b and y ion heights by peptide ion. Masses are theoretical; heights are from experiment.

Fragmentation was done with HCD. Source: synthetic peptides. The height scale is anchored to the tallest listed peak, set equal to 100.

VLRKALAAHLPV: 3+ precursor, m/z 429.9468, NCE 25
215.139 100 y2; 537.351 86 b10^2;
480.809 50 b9^2; 328.223 4 y3;
341.242 4 b6^2; 284.700 2 b5^2;
594.882 2 y11^2; 497.356 1 b4;
607.356 1 y6

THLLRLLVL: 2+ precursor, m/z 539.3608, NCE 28
839.608 100 y7; 473.813 90 b8^2;
239.114 67 b2; 424.279 59 b7^2;
726.524 34 y6; 847.551 31 b7;
488.837 30 y8^2; 352.198 21 b3;
946.620 13 b8; 231.170 12 y2;
132.102 10 y1; 367.737 10 b6^2;
734.467 7 b6; 613.440 6 y5;
621.383 3 b5

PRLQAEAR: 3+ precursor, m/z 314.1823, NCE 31
246.156 100 y2; 254.161 100 b2;
375.199 53 y3; 175.119 50 y1;
446.236 41 y4; 422.243 24 y7^2;
495.304 21 b4; 367.245 16 b3;
248.156 12 b4^2; 184.126 8 b3^2;
566.341 5 b5; 574.294 5 y5;
127.584 4 b2^2; 687.378 3 y6;
283.674 2 b5^2; 223.622 1 y4^2

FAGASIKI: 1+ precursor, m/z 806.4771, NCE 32
260.197 100 y2; 434.203 50 b5;
276.134 48 b3; 347.171 38 b4;
547.287 27 b6; 460.313 26 y4;
588.372 24 y6; 373.281 19 y3;
219.113 17 b2; 675.382 15 b7;
531.350 8 y5; 659.409 8 y7

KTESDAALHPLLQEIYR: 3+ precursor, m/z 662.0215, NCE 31
1031.588 100 y8; 516.298 34 y8^2;
816.410 33 b8; 821.452 31 y6;
928.481 22 y16^2; 708.367 19 y5;
477.238 18 b9^2; 934.536 16 y7;
953.469 16 b9; 1168.647 14 y9;
584.827 13 y9^2; 175.119 12 y1;
877.957 12 y15^2; 813.436 11 y14^2;
703.326 10 b7; 580.309 8 y4;
451.266 7 y3; 712.406 7 y12^2;
582.306 6 b11^2; 230.150 5 b2;
561.251 4 b5; 338.182 3 y2;
525.764 3 b10^2; 632.289 3 b6;
676.888 3 y11^2; 767.399 3 b14^2;
769.920 3 y13^2; 1281.731 3 y10;
359.193 2 b3; 638.848 2 b12^2;
641.369 2 y10^2; 1352.769 1 y11

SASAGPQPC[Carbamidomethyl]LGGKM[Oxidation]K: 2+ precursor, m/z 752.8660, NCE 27
906.454 100 y8; 594.797 74 y11^2;
673.831 69 y13^2; 566.286 47 y10^2;
630.315 46 y12^2; 1131.565 36 y10;
1188.586 33 y11; 536.286 21 y5;
599.278 16 b7; 374.167 14 b5;
294.148 13 y2; 246.108 9 b3;
159.076 8 b2; 479.265 7 y4;
969.446 7 b10; 709.350 6 y14^2;
809.401 6 y7; 147.113 3 y1;
649.370 3 y6; 856.362 3 b9;
1211.584 3 b13; 1259.624 3 y12;
317.146 2 b4; 1026.467 2 b11;
1346.656 2 y13

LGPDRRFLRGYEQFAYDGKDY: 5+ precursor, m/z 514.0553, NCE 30
530.283 100 b13^3; 579.306 50 b14^3;
602.985 40 b15^3; 597.251 19 y5;
487.597 17 b12^3; 482.225 14 y4;
760.315 14 y6; 794.921 11 b13^2;
416.180 9 y7^2; 182.081 4 y1;
868.455 4 b14^2; 380.661 3 y6^2;
425.203 3 y3; 730.891 3 b12^2;
383.193 2 b4; 478.277 2 b8^2;
297.108 1 y2; 299.129 1 y5^2

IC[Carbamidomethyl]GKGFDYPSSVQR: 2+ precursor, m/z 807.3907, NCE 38
836.426 100 y7; 673.363 71 y6;
1155.543 68 y10; 951.453 27 y8;
175.119 25 y1; 1098.521 20 y9;
1340.659 20 y12; 274.122 14 b2;
516.260 8 b5; 303.178 7 y2;
576.310 7 y5; 750.849 7 y13^2;
1283.638 5 y11; 402.246 4 y3;
489.278 4 y4; 642.323 4 y11^2;
331.143 3 b3; 670.833 3 y12^2;
459.238 2 b4

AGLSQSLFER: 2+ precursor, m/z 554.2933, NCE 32
866.437 100 y7; 651.346 73 y5;
779.405 41 y6; 451.230 21 y3;
564.314 19 y4; 175.119 16 y1;
242.150 14 b3; 329.182 10 b4;
304.162 8 y2; 979.521 5 y8;
1036.542 5 y9; 129.066 4 b2;
390.206 2 y6^2; 433.722 2 y7^2;
457.241 1 b5